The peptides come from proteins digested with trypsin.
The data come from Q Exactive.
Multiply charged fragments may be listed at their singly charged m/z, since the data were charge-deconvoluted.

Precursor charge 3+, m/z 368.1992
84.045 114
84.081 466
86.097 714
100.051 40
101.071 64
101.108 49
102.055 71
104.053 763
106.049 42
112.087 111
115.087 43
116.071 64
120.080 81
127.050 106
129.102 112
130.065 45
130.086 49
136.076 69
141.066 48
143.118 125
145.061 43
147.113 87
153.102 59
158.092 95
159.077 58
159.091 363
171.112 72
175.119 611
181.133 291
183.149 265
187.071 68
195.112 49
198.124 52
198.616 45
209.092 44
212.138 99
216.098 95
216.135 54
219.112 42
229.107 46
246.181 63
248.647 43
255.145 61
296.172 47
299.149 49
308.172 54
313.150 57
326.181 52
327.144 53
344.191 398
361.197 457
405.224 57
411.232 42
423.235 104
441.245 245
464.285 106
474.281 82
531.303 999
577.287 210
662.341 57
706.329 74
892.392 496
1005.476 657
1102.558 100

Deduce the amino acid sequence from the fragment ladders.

A precursor at m/z 368.1992 with charge 3+ means a neutral mass of 1101.576 Da.

y series, C-terminal residue first, counted from water plus a proton (19.018):
y1 175.119: +156.101 = R
y2 361.197: +186.078 = W
y3 474.281: +113.084 = L/I
y4 531.303: +57.022 = G
y5 662.341: +131.038 = M
Going from the last y ion to the whole peptide (MH+): 440.24 = an unassigned stretch

b series | from N-terminus | start H+ (1.007):
b2 216.135: +215.128 = perhaps K + S (order unknown)
b3 344.191: +128.056 = Q
b4 441.245: +97.054 = P

What the steps support is [215.128 Da]QPMGLWR; they leave the rest open. I and L are not distinguished.

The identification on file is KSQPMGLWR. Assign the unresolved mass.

215.128 = KS (calculated 215.127)
Total: 1101.575 Da calculated, 1101.576 Da from the precursor.

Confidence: 0.99
Labelled peaks: 531.303 -> y4 | 104.053 -> immonium M | 86.097 -> immonium L/I | 175.119 -> y1 | 84.081 -> immonium K-17 | 361.197 -> y2 | 344.191 -> b3 | 159.091 -> immonium W | 441.245 -> b4 | 143.118 -> int(GL-28) | 84.045 -> immonium Q-17 | 112.087 -> immonium R-17 | 423.235 -> b4-18 | 158.092 -> y1-17 | 216.098 -> int(SQ) | 474.281 -> y3 | 171.112 -> int(GL) | 101.071 -> immonium Q | 313.150 -> int(SQP) | 662.341 -> y5 | 216.135 -> b2 | 198.124 -> b2-18 | 326.181 -> b3-18 | 101.108 -> a1